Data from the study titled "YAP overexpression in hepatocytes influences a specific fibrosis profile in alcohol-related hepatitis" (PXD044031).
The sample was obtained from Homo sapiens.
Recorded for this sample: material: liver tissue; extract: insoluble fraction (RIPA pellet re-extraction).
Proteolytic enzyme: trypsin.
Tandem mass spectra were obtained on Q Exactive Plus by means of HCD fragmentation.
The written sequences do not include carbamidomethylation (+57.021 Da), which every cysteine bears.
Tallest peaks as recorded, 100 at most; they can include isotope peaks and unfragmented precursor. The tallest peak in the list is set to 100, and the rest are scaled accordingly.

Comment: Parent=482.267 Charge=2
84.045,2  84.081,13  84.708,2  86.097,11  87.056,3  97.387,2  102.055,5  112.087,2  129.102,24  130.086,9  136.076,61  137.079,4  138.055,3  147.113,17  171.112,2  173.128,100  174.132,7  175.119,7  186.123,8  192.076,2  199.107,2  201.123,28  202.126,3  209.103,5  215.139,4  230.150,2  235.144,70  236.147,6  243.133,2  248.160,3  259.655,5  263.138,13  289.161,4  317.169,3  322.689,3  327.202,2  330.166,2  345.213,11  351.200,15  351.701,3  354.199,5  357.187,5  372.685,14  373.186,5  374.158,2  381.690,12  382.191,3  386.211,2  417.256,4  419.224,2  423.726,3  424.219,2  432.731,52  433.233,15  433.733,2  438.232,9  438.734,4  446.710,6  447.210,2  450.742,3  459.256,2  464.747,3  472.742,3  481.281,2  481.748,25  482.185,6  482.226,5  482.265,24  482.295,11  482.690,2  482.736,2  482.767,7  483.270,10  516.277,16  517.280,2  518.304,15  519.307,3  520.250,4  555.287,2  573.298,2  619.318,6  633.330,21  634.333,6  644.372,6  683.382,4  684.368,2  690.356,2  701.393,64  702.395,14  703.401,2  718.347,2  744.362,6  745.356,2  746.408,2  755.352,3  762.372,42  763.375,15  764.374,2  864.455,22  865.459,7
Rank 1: VYGKGNPTK (prob. 99%)
Modified residues: none; Formula: C43H70N12O13; Monoisotopic mass: 962.5185 Da; Taxon: Homo sapiens; Neutral mass: 962.519 Da
Assignments: 84.08 [immonium K-NH3], 87.06 [immonium N], 129.10 [y1-H2O], 130.09 [y1-NH3], 136.08 [immonium Y], 137.08 [immonium Y M+1], 147.11 [y1], 171.11 [PT-CO internal], 186.12 [GK internal], 199.11 [PT internal], 230.15 [y2-H2O], 235.14 [a2], 236.15 [a2 M+1], 248.16 [y2], 263.14 [b2], 322.69 [y6 2+], 327.20 [y3-H2O], 345.21 [y3], 351.20 [y7 2+], 351.70 [y7 2+ M+1], 357.19 [GKGN internal], 423.73 [y8-H2O 2+], 424.22 [y8-NH3 2+], 432.73 [y8 2+], 433.23 [y8 2+ M+1], 433.73 [y8 2+ M+2], 459.26 [y4], 482.27 [prec 2+], 516.28 [y5], 517.28 [y5 M+1], 619.32 [b6], 644.37 [y6], 683.38 [y7-H2O], 684.37 [y7-NH3], 701.39 [y7], 702.40 [y7 M+1], 703.40 [y7 M+2], 864.46 [y8], 865.46 [y8 M+1]
Probably co-isolated: SLEDTKNR (2+, m/z 481.75): 175.12 [y1], 201.12 [b2], 289.16 [y2], 330.17 [b3], 417.26 [y3], 518.30 [y4], 633.33 [y5], 762.37 [y6]